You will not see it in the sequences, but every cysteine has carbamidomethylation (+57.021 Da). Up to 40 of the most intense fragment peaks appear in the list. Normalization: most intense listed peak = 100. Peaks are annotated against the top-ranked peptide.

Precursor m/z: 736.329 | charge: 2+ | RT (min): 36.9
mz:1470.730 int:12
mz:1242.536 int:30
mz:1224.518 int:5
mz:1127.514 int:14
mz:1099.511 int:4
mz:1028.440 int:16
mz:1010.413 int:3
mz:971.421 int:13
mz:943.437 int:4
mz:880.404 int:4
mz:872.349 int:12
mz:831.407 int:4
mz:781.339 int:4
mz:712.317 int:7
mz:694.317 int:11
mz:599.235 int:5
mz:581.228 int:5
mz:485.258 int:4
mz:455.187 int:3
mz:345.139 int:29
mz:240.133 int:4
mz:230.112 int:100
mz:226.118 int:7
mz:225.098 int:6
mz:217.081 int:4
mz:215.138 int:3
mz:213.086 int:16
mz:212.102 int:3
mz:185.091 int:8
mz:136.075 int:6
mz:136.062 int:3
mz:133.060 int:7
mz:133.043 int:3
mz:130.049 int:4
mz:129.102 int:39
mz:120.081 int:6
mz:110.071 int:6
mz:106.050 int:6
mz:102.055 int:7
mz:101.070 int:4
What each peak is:
  133.060 y1 +N
  230.112 y2 +P
  345.139 y3 +D
  225.098 b2 +SH
  455.187 b4 +TE
  599.235 b6 +GS
  712.317 b7 +L
  872.349 b8 +C
  971.421 b9 +V
  1028.440 b10 +G
  1127.514 b11 +V
  1242.536 b12 +D
  212.102 y2-H2O
  213.086 y2-NH3
  581.228 b6-H2O
  694.317 b7-H2O
  1224.518 b12-H2O
  1099.511 a11
  102.055 immonium E
  110.071 immonium H
  133.043 immonium C(cam)
Peptide matches:
1. SHTEGSLCVGVDPN (prob. 99%)
PTMs: only the fixed ones | Chemical formula: C59H94N18O24S | Matched intensity: 70% | Bond coverage: 10 of 13 | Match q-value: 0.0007 | Protein: Carboxypeptidase A1 (Cpa1, Q7TPZ8) | Position in protein: 241-254 | Species: Mus musculus | Observed mass: 1470.643 Da

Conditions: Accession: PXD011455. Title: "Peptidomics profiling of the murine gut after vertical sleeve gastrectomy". The sample analysed here came from Mus musculus. Sample details: extract: 80% acetonitrile supernatant, HLB solid phase extraction, reduced and alkylated peptides. The peptides were analyzed without enzymatic digestion. The mass spectrometer was Q Exactive.